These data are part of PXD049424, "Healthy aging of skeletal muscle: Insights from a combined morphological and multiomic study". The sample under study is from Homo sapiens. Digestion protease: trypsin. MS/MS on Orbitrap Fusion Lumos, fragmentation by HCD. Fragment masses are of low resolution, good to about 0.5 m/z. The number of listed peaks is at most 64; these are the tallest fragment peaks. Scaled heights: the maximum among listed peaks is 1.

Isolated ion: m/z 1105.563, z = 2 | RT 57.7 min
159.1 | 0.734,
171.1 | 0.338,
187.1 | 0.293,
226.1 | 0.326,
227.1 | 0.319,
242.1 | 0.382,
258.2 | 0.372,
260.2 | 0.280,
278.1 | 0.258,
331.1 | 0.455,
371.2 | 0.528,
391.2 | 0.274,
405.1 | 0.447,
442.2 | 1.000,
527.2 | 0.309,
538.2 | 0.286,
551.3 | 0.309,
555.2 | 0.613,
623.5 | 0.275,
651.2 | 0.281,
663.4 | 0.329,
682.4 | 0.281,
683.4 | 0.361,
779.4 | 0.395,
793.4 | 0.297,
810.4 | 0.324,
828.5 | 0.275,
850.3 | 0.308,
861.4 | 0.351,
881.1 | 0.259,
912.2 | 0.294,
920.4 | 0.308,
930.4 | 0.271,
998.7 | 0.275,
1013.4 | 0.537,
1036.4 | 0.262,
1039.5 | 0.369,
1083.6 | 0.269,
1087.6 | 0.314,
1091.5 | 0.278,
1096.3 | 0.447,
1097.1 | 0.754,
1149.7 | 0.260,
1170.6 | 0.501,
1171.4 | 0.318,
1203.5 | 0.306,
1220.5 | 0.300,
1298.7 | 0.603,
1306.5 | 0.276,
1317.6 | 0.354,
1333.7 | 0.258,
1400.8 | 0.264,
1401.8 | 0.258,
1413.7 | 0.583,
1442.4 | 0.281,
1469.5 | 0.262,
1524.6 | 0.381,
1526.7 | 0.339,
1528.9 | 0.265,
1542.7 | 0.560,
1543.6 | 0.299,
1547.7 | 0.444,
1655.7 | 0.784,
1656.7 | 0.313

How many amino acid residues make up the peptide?
Its length is 19 residues.

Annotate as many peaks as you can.
y2 = 260.2; y3 = 331.1; y6 = 682.4; y7 = 810.4; y10 = 1170.6; y11 = 1298.7; y12 = 1413.7; y13 = 1542.7; y14 = 1655.7; y14^2+ = 828.5; y16^2+ = 920.4; y17^2+ = 1013.4; b3 = 371.2; b4 = 442.2; b5 = 555.2; b8 = 912.2; b12 = 1400.8; b13 = 1528.9; y2-H2O = 242.1; y7-NH3 = 793.4; b5-NH3 = 538.2; b7-H2O = 779.4; b15-H2O^2+ or y8 = 881.1; p-H2O^2+ = 1096.3; imm(W) = 159.1; y10 isotope = 1171.4; b12 isotope = 1401.8; y13 isotope = 1543.6; y14 isotope = 1656.7

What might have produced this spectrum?
LAWALIEDKC[+57.0215]EAQSYTAIK
Confidence in the match: 99%
Next best: n/a